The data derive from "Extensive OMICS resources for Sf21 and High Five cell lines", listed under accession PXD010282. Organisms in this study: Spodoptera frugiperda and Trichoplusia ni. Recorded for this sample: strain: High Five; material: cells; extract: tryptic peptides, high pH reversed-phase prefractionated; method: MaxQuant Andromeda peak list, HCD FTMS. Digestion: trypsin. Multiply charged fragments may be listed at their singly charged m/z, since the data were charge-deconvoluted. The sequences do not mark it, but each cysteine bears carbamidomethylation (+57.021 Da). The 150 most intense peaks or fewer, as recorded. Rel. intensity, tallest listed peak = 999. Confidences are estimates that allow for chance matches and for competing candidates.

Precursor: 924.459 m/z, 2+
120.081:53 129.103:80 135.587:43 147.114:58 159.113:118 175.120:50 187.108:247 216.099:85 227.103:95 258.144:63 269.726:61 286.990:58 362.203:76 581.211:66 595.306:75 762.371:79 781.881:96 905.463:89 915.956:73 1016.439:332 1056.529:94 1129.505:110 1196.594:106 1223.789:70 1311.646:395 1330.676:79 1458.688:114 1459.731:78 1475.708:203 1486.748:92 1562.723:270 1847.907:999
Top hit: SVVSYQQSDLPLFSQK plus a sodium ion in place of a proton (+21.982 Da), site not determined (90%)
Marked peaks: p 1847.907, b9 1016.439, y13 1562.723, b2 187.108, y12 1475.708, a2 159.113, y12-NH3 1458.688, b10 1129.505, y13(2+) 781.881, y9 1056.529, b13 1486.748, int(QS) 216.099, y1-H2O 129.103, y3 362.203, p-NH3(2+) 915.956, y2-NH3 258.144, y1 147.114, immonium F 120.081